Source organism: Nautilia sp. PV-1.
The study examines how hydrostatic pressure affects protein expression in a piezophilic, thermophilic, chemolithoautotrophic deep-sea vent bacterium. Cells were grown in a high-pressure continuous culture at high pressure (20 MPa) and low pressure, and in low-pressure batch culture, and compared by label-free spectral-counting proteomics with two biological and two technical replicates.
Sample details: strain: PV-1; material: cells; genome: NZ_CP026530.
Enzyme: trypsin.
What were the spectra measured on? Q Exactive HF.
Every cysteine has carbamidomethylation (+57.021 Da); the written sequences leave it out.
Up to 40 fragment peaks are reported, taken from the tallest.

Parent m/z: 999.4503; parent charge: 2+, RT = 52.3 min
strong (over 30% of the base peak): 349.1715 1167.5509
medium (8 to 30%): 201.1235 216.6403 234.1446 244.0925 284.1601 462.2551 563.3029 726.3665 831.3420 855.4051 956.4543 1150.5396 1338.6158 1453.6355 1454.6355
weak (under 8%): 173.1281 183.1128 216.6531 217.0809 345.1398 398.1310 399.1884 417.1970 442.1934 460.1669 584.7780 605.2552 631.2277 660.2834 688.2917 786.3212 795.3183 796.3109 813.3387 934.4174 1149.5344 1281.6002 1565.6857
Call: VTTDQN(+0.98)GNPNTEYTIDSK, 99%
Mods: deamidation on N6
Molecular formula: C82H128N22O36
Theoretical neutral mass: 1996.8862 Da
Precursor neutral mass: 1996.886 Da
Residues whose order the peaks leave open: V1-T2, T3-D4, P9-N10, S17-K18
Annotation: 173.1281 a2, 183.1128 b2-H2O, 201.1235 b2, 217.0809 internal TD, 234.1446 y2, 244.0925 internal DQ, 284.1601 b3-H2O, 345.1398 internal TDQ, 349.1715 y3, 399.1884 b4-H2O, 417.1970 b4, 442.1934 internal PNTE, 460.1669 internal TDQN(+0.98), 462.2551 y4, 563.3029 y5, 605.2552 internal PNTEY, 660.2834 b6, 726.3665 y6, 813.3387 b8-H2O, 831.3420 b8, 855.4051 y7, 956.4543 y8, 1149.5344 y10-H2O, 1167.5509 y10, 1281.6002 y11, 1338.6158 y12, 1453.6355 y13, 1454.6355 y13+i